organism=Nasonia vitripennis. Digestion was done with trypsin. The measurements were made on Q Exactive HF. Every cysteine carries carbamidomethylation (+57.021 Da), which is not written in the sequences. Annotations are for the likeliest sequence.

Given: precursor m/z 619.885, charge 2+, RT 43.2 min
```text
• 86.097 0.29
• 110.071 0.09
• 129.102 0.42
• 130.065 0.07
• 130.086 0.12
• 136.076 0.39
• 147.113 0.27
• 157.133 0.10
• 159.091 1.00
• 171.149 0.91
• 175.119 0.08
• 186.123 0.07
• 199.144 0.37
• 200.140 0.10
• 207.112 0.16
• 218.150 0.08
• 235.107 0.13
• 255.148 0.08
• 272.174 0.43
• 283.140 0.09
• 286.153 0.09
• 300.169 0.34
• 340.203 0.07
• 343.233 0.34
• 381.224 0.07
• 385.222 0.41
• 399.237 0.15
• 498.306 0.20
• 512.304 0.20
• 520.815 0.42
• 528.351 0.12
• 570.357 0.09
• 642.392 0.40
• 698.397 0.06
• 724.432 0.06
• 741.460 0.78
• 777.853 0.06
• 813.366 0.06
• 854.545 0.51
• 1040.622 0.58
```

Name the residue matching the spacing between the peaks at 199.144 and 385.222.
The residue matching the gap of 186.078 is tryptophan (W), residue mass 186.079.

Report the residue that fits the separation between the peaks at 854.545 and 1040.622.
The step is 186.077; tryptophan (W) has residue mass 186.079 and matches it.

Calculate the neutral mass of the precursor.
The m/z less the proton mass (1.00728), all multiplied by 2, is 1237.755 Da.

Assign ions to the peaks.
147.11  y1
343.23  y3
528.35  y5
642.39  y6
741.46  y7
854.55  y8
1040.62  y9
520.82  y9++
199.14  b2
385.22  b3
498.31  b4
129.10  y1-H2O
130.09  y1-NH3
724.43  y7-NH3
512.30  y9-NH3++
171.15  a2
186.12  internal-GK
272.17  internal-WL-CO
286.15  internal-VW
300.17  internal-WL
399.24  internal-VWL
86.10  imm(L/I)
159.09  imm(W)

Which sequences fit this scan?
#1 VVWLVNGKPVK: 99%

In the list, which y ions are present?
y1, y3, y5, y6, y7, y8 and y9.

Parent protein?
Titin (A0A7M7QQV0), residues 1314 to 1324; it is shared, with other genes numbering 8.